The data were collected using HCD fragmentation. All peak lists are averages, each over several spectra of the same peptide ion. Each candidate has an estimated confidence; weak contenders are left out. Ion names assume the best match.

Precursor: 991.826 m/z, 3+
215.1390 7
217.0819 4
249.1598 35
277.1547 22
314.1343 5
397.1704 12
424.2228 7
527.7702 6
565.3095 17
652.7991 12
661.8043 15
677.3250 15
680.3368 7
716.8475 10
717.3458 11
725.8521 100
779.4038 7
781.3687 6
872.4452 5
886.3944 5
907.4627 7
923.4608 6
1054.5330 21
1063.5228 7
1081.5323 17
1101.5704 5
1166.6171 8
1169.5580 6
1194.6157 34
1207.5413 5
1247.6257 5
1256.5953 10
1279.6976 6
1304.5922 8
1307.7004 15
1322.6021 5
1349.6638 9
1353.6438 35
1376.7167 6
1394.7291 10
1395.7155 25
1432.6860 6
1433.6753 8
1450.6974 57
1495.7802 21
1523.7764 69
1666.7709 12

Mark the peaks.
- y4, 565.3095
- y5, 680.3368
- y6, 779.4038
- y7, 907.4627
- y8, 1054.5330
- y8²⁺, 527.7702
- y9, 1169.5580
- y10, 1256.5953
- y11, 1353.6438
- y11²⁺, 677.3250
- y12, 1450.6974
- y12²⁺, 725.8521
- y14, 1666.7709
- b2, 277.1547
- b3, 424.2228
- b7, 923.4608
- b9, 1081.5323
- b10, 1194.6157
- b11, 1307.7004
- b12, 1394.7291
- b13, 1523.7764
- y12-H2O, 1432.6860
- y12-NH3, 1433.6753
- y12-H2O²⁺, 716.8475
- y12-NH3²⁺, 717.3458
- y13-H2O²⁺, 781.3687
- b9-H2O, 1063.5228
- b12-H2O, 1376.7167
- a2, 249.1598
- a10, 1166.6171
- a11, 1279.6976
- a13, 1495.7802
- int(TL), 215.1390
- int(SE), 217.0819
- int(SEP), 314.1343
- int(PPSD), 397.1704

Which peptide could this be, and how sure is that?
YLFIDRDGTLISEPPSDFQVDRFDK (0.99)